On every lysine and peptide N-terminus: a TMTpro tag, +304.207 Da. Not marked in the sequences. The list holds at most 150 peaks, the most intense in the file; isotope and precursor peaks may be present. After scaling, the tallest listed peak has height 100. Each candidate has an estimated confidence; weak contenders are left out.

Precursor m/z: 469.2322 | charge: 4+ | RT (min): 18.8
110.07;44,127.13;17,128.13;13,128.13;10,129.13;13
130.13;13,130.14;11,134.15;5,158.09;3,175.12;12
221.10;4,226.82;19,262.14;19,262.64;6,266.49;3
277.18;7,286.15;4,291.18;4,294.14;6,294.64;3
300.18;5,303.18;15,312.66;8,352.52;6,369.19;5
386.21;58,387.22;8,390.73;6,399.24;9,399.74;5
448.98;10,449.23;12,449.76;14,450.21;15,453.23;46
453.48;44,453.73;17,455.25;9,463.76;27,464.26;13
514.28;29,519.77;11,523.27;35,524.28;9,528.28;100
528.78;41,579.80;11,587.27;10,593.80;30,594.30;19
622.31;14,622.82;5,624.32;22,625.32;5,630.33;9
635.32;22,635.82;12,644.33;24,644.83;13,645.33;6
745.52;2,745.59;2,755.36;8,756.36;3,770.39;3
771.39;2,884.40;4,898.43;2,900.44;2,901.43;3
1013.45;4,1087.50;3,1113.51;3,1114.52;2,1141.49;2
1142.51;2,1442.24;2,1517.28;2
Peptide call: RHAQEEMTHM[+15.9949]QR
Reliability: 0.99
PTMs: oxidation on M10
Theoretical neutral mass: 1872.9008 Da
Precursor mass error: -0.6 ppm
Bonds covered: 8 of 11
Measured neutral mass: 1872.900 Da
Peak labels: 110.07 -> imm H, 127.13 -> reporter ion, 128.13 -> reporter ion, 128.13 -> reporter ion, 129.13 -> reporter ion, 130.13 -> reporter ion, 130.14 -> reporter ion, 134.15 -> reporter ion, 158.09 -> y1-NH3, 175.12 -> y1, 262.14 -> y4-CH4SO++, 262.64 -> y4-CH4SO++ isotope, 266.49 -> b4+++, 286.15 -> y2-NH3, 291.18 -> b2-NH3++, 294.14 -> y4++, 294.64 -> y4++ isotope, 303.18 -> y2, 352.52 -> b6+++, 386.21 -> y3-CH4SO, 387.22 -> y3-CH4SO isotope, 390.73 -> b4-NH3++, 399.24 -> b4++, 399.74 -> b4++ isotope, 450.21 -> y3, 453.23 -> precursor-CH4SO++++, 453.48 -> precursor-CH4SO++++ isotope, 453.73 -> precursor-CH4SO++++ 2nd isotope, 455.25 -> b5-NH3++, 463.76 -> b5++, 464.26 -> b5++ isotope, 519.77 -> b6-NH3++, 523.27 -> y4-CH4SO, 524.28 -> y4-CH4SO isotope, 528.28 -> b6++, 528.78 -> b6++ isotope, 587.27 -> y4, 593.80 -> b7++, 594.30 -> b7++ isotope, 624.32 -> y5-CH4SO, 625.32 -> y5-CH4SO isotope, 635.32 -> b8-H2O++, 635.82 -> b8-H2O++ isotope, 644.33 -> b8++, 644.83 -> b8++ isotope, 645.33 -> b8++ 2nd isotope, 755.36 -> y6-CH4SO, 756.36 -> y6-CH4SO isotope, 884.40 -> y7-CH4SO, 1013.45 -> y8-CH4SO

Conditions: Protease: trypsin. Which instrument? Orbitrap Fusion Lumos.